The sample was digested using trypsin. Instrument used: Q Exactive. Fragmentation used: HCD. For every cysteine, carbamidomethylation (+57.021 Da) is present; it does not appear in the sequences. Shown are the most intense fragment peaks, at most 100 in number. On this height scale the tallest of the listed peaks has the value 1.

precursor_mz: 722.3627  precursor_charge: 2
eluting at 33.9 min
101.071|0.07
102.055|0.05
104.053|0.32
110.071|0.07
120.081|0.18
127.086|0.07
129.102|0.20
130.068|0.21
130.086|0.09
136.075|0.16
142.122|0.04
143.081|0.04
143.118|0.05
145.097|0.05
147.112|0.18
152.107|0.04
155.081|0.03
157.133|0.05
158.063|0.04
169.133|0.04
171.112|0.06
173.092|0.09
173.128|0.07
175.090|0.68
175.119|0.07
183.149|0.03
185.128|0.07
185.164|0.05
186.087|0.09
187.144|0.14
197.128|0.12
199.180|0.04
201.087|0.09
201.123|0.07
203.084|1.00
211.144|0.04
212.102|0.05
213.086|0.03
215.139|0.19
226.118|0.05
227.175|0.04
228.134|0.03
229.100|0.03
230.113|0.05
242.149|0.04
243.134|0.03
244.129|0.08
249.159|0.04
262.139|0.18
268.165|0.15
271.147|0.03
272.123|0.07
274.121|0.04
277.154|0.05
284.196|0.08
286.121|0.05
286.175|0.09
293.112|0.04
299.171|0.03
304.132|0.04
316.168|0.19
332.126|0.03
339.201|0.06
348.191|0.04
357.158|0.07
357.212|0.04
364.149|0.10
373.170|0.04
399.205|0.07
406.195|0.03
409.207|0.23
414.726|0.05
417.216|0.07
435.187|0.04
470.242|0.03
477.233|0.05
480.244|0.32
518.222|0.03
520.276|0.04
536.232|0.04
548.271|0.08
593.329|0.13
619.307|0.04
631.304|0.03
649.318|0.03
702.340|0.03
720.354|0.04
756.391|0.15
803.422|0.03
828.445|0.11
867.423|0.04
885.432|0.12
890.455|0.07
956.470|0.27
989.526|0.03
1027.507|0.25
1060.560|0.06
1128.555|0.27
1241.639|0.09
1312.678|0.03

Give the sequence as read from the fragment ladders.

Precursor m/z = 722.3627, charge = 2+, neutral mass = 1442.711 Da.

The y-ion series, read from the C-terminus, with a start of 19.018 (water plus a proton):
y1 147.112: +128.094 = K
y2 262.139: +115.027 = D
y3 409.207: +147.068 = F
y4 480.244: +71.037 = A
y5 593.329: +113.085 = L/I
y6 756.391: +163.062 = Y
y7 885.432: +129.041 = E
y8 956.470: +71.038 = A
y9 1027.507: +71.037 = A
y10 1128.555: +101.048 = T
y11 1241.639: +113.084 = L/I
y12 1312.678: +71.039 = A
Interval from the last y ion to the full peptide (MH+): 131.04 = M

The b-ion series, read from the N-terminus, with a start of 1.007 (one proton):
b2 203.084: +202.077 = a gap, perhaps A + M, or D + S, or T + T
b3 316.168: +113.084 = L/I
b4 417.216: +101.048 = T

So the match is MALTAAEYLAFDK, and its mass works out to 1442.712 Da. Note that the steps do not separate L from I.

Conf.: confident, 99%
Fragment matches:
- 203.084: b2
- 175.090: a2
- 104.053: immonium M
- 480.244: y4
- 1128.555: y10
- 956.470: y8
- 1027.507: y9
- 409.207: y3
- 129.102: y1-H2O
- 215.139: int LT
- 316.168: b3
- 120.081: immonium F
- 262.139: y2
- 147.112: y1
- 136.075: immonium Y
- 268.165: int ALT-H2O
- 756.391: y6
- 187.144: int LT-CO
- 593.329: y5
- 197.128: int LT-H2O
- 885.432: y7
- 364.149: int AEY
- 130.086: y1-NH3
- 1241.639: y11
- 286.175: int ALT
- 201.087: int AE
- 173.092: int TA
- 244.129: y2-H2O
- 185.128: int AL
- 399.205: b4-H2O
- 272.123: int AAE
- 417.216: b4
- 157.133: int AL-CO
- 277.154: int YL
- 477.233: int AEYL
- 145.097: int TA-CO
- 102.055: immonium E
- 143.081: int AA
- 357.212: int ALTA
- 293.112: int EY
- 867.423: y7-H2O
- 373.170: int TAAE
- 435.187: int AAEY
- 249.159: int YL-CO
- 348.191: int YLA
- 155.081: int TA-H2O
- 470.242: b5-H2O
- 1312.678: y12
- 406.195: int EYL